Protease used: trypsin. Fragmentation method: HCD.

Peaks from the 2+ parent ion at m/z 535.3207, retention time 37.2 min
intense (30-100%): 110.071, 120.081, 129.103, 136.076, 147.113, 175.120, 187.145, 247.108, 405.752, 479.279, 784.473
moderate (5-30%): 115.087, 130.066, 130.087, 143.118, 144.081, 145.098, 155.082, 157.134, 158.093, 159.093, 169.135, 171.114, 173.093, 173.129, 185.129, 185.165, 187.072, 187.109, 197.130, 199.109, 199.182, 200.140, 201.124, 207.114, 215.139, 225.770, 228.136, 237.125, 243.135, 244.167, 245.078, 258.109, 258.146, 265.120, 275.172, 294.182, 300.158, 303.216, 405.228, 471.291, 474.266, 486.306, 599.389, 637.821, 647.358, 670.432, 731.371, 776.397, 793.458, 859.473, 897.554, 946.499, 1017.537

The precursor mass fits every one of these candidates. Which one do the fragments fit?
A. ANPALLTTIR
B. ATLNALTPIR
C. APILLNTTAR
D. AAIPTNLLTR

Pick B, ATLNALTPIR.

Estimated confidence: firm, 99%
Peaks accounted for:
* 145.098 = a2
* 155.082 = b2-H2O
* 158.093 = y1-NH3
* 173.093 = b2
* 175.120 = y1
* 486.306 = y4
* 599.389 = y5
* 670.432 = y6
* 784.473 = y7
* 897.554 = y8